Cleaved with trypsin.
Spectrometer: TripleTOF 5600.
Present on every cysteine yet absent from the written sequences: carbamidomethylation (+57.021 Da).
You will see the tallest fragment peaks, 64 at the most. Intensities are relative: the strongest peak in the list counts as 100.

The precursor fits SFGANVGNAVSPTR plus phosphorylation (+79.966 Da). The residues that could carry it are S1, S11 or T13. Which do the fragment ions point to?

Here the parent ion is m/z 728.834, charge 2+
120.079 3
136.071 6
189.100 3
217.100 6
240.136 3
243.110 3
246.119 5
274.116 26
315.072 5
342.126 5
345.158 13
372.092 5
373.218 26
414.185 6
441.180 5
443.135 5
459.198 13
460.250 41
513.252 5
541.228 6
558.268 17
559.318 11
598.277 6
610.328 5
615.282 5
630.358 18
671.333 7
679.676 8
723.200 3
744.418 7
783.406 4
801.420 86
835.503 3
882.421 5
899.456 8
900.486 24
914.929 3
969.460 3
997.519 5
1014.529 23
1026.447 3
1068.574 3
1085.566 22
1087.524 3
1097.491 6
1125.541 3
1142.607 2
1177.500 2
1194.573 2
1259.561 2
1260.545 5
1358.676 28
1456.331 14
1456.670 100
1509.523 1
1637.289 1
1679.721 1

Agreement with y4 at 460.250, y8 at 801.420 and y9 at 900.486 is found for S1 but not for S11. The signal assigned to y3 at 373.218, y4 at 460.250 and y8 at 801.420 is compatible with S1 and not with T13. The peptide is S[+79.9663]FGANVGNAVSPTR, with the modification on S1.

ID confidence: firm
Labelled peaks: imm F 120.08; internal-GAN 243.11; b3-H3PO4 274.12; b2 315.07; b4-H3PO4 345.16; b3 372.09; y3 373.22; b4 443.14; b5-H3PO4 459.20; y4 460.25; b6-H3PO4 558.27; y5 559.32; b7-H3PO4 615.28; y6 630.36; y8-H2O 783.41; y8 801.42; y9 900.49; y10 1014.53; y11 1085.57